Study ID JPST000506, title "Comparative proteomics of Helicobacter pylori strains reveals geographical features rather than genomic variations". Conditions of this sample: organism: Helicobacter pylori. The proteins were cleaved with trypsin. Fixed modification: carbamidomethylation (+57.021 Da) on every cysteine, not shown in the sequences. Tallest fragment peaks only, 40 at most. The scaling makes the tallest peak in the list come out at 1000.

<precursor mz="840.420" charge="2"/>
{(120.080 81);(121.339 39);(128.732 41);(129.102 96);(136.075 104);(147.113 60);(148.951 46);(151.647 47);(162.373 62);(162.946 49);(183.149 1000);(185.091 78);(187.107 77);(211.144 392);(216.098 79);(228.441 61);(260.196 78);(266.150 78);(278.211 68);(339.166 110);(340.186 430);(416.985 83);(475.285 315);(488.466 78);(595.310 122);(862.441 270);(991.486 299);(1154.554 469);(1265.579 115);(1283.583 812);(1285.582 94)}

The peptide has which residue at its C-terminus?
K, lysine.

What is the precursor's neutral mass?
In daltons, 1678.825, from (m/z − 1.00728) × 2.

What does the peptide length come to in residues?
Residues: 14.

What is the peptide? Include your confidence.
VSPIEYENCLSQLK
Confidence in the match: 0.99

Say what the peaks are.
129.102: y_1-H2O, 136.075: immonium Y, 147.113: y_1, 183.149: int. PI-CO, 185.091: int. SP, 187.107: b_2, 211.144: int. PI, 216.098: int. SQ, 260.196: y_2, 266.150: b_3-H2O, 340.186: int. PIE, 475.285: y_4, 862.441: y_7, 991.486: y_8, 1154.554: y_9, 1265.579: y_10-H2O, 1283.583: y_10